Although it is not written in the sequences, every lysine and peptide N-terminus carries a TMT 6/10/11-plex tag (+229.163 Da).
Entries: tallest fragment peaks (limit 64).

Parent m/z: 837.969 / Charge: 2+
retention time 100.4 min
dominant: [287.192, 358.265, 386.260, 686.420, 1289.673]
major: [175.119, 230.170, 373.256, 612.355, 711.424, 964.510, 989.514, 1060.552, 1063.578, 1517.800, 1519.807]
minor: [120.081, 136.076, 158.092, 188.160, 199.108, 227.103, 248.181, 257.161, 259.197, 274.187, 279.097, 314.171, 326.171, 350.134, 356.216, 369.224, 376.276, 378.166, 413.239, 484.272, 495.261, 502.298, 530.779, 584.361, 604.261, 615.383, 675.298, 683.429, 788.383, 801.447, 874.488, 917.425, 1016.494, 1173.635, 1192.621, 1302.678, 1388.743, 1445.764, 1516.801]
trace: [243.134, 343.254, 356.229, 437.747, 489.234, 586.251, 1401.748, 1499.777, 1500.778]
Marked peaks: y_1 175.119, y_2 274.187, y_3 373.256, y_4 502.298, y_5 615.383, y_6 686.420, y_7 801.447, y_8 964.510, y_9 1063.578, y_10 1192.621, y_11 1289.673, y_12 1388.743, b_1 287.192, b_2 386.260, b_4 612.355, b_5 711.424, b_6 874.488, b_7 989.514, b_8 1060.552, b_9 1173.635, b_10 1302.678, b_11 1401.748, y_1-17 158.092, y_2-17 257.161, y_3-17 356.229, a_1 259.197, a_2 358.265, a_4 584.361, a_5 683.429, internal PE-28 199.108, internal PE 227.103, internal LE 243.134, internal YD 279.097, internal ALE 314.171, internal VPE 326.171, internal YDA 350.134, internal VYD 378.166, internal ALEV 413.239, internal PEVY 489.234, internal PEVYD 604.261, internal PEVYDA 675.298, imm. Y 136.076, cleaved tag 230.170
Proposed sequence: GVPEVYDALEVVR 99%
Mods: only the fixed ones; Chemical formula: C73[13C]4H124N17[15N]O23; Share of listed intensity explained: 84%; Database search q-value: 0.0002; Observed mass: 1673.923 Da; Stretches of unproven order: none

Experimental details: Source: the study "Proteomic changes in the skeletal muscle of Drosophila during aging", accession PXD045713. Taxon: Drosophila melanogaster. Experimental condition: run type: fraction series; strain: w1118; material: thorax (skeletal muscle), male; mixed conditions: age 1 week and 8 weeks; fraction: 13. For digestion, trypsin was used. Peptides were fragmented with HCD and the spectra were recorded on Orbitrap Fusion.